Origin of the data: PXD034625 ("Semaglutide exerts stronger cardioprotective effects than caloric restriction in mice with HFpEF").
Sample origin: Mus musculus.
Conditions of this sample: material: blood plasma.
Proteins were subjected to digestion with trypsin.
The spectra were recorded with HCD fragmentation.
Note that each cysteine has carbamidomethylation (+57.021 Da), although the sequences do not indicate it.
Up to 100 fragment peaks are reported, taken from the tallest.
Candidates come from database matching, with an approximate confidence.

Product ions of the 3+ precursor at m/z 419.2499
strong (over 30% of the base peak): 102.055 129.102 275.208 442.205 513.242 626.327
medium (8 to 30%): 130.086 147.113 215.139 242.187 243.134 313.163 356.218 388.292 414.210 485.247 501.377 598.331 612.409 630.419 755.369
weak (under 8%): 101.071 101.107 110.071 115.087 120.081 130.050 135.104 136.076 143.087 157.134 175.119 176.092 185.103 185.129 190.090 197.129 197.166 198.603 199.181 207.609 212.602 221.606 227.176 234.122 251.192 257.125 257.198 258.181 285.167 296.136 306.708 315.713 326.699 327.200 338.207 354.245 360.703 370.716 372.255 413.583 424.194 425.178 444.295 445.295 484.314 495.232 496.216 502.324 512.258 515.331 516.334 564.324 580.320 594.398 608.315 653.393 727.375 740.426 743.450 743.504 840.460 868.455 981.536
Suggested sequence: [Formyl]-RQEALELIKK
Confidence in the match: 90%
Calculated monoisotopic mass: 1254.7296 Da; Precursor mass error: -1.4 ppm; Intensity explained: 91%; Bond coverage: 9 of 9; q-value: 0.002; Protein: Complement C3 (C3, P01027); Residues: 1042-1051; Taxon: Mus musculus; Precursor neutral mass: 1254.728 Da; Stretches of unproven order: none
Peak labels: 147.113 y1 +K, 275.208 y2 +K, 388.292 y3 +I, 501.377 y4 +L, 251.192 y4 2+, 630.419 y5 +E, 315.713 y5 2+, 743.504 y6 +L, 372.255 y6 2+, 185.103 b1 +[Formyl]-R, 313.163 b2 +Q, 442.205 b3 +E, 221.606 b3 2+, 513.242 b4 +A, 257.125 b4 2+, 626.327 b5 +L, 755.369 b6 +E, 868.455 b7 +L, 981.536 b8 +I, 129.102 y1-H2O, 130.086 y1-NH3, 257.198 y2-H2O, 258.181 y2-NH3, 612.409 y5-H2O, 306.708 y5-H2O 2+, 296.136 b2-NH3, 424.194 b3-H2O, 425.178 b3-NH3, 212.602 b3-H2O 2+, 495.232 b4-H2O, 496.216 b4-NH3, 608.315 b5-H2O, 285.167 a2, 414.210 a3, 485.247 a4, 598.331 a5, 727.375 a6, 840.460 a7, 157.134 internal-AL-CO, 185.129 internal-AL, 199.181 internal-LI-CO, 215.139 internal-LE-CO, 227.176 internal-LI, 242.187 internal-IK, 243.134 internal-LE, 338.207 internal-LEL-H2O, 356.218 internal-LEL, 484.314 internal-ELIK, 101.071 immonium Q, 101.107 immonium K, 102.055 immonium E